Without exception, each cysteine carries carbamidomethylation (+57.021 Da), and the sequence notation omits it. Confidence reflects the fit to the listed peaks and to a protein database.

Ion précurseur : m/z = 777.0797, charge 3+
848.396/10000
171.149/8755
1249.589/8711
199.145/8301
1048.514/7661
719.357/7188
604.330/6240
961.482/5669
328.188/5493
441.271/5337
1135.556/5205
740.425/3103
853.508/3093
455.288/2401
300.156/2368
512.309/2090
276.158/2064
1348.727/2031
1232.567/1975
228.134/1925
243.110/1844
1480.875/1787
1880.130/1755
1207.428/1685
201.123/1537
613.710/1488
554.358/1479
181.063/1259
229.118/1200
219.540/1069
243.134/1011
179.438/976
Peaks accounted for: 848.396 (y7) | 171.149 (a2) | 1249.589 (y11) | 199.145 (b2) | 1048.514 (y9) | 719.357 (y6) | 604.330 (y5) | 961.482 (y8) | 328.188 (b3) | 441.271 (b4) | 1135.556 (y10) | 740.425 (b7) | 853.508 (b8) | 455.288 (int VELL) | 300.156 (int LAD) | 276.158 (y2) | 1232.567 (y11-NH3) | 228.134 (int VQ) | 243.110 (int QN) | 201.123 (int SL) | 554.358 (b5) | 229.118 (int VE) | 243.134 (int EL)
Putative peptide: VVELLADIVQNSSLEDSQIEK [0.99]
Modified residues: none
Monoisotopic mass: 2328.2060 Da
Intensity explained: 88%
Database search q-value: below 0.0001
Protein's organism: Mus musculus

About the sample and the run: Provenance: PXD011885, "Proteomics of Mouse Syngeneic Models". Source organism: Mus musculus. Ten commonly used mouse syngeneic tumor models were characterised by proteomics, alongside genomics and transcriptomics, to compare them with human tumors for immuno-oncology model selection. Cells grown in vitro and tumors grown in immunocompetent strain-matched mice were split into membrane-enriched and soluble fractions. These runs are membrane fractions, one per model. Experimental condition: strain: F9; tumor type: teratocarcinoma; extract: membrane-enriched fraction. For digestion, trypsin was used. Fragmentation by HCD; spectra measured on Q Exactive.